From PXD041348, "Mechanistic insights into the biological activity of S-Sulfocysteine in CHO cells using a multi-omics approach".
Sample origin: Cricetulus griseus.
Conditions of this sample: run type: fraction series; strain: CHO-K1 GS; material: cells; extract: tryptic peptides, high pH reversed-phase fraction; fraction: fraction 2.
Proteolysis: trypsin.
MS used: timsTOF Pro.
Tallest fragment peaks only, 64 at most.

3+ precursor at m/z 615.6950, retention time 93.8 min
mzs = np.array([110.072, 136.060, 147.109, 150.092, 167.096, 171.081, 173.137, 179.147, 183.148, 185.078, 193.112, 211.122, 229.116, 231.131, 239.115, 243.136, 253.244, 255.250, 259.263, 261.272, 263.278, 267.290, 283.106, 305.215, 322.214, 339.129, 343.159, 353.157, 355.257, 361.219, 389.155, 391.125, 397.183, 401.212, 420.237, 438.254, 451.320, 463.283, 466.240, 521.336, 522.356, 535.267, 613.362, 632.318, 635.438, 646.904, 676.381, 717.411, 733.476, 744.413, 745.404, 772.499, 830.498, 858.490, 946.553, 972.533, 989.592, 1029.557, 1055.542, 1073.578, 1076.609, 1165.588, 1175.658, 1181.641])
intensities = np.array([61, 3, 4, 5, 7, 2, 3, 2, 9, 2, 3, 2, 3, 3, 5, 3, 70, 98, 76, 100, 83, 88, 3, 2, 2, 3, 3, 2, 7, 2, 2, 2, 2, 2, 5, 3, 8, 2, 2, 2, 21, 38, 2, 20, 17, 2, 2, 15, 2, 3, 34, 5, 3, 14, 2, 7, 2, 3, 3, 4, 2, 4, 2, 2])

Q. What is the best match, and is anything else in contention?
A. (tmtpro)-DDPIINTHLAK(tmtpro)
Probability: 0.99

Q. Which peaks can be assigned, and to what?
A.
451.320: y1
522.356: y2
635.438: y3
772.499: y4
420.237: b1
535.267: b2
632.318: b3
745.404: b4
858.490: b5
972.533: b6
1073.578: b7
646.904: y9-H2O++
717.411: a4
830.498: a5
353.157: internal NTH
466.240: internal INTH
676.381: internal PIINTH
110.072: immonium H
305.215: intact tag